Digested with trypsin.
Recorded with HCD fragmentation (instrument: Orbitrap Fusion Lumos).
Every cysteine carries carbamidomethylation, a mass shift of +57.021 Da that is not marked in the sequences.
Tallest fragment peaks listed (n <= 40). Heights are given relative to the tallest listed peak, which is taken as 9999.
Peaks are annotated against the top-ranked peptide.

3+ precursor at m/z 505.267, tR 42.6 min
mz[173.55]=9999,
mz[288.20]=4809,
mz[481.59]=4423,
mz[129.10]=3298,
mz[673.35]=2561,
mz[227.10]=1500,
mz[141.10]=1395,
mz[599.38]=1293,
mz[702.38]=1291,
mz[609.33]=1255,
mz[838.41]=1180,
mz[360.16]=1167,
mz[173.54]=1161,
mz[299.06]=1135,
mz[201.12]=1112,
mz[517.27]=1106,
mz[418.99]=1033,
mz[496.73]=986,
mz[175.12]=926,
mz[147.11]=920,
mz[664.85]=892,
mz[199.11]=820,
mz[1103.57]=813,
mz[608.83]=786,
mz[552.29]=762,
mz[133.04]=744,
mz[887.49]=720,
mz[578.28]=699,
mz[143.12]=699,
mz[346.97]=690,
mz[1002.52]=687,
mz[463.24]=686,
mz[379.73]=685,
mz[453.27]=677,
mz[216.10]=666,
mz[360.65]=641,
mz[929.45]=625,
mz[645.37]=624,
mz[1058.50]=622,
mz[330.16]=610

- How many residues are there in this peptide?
  The peptide is 13 residues long.

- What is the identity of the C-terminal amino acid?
  The residue is arginine (R).

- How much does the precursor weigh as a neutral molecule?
  1512.779 Da, calculated as (m/z − 1.00728) × 3.

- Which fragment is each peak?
  a2 at 141.10 | y1 at 175.12 | y2 at 288.20 | internal LTD at 330.16 | y6²⁺ at 379.73 | y12³⁺ at 481.59 | y4 at 517.27 | y9²⁺ at 552.29 | y10²⁺ at 608.83 | y5 at 645.37 | y11²⁺ at 673.35 | y7 at 887.49 | y8 at 1002.52 | y9 at 1103.57

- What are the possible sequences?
  1) APELTDELKNDLR [0.99]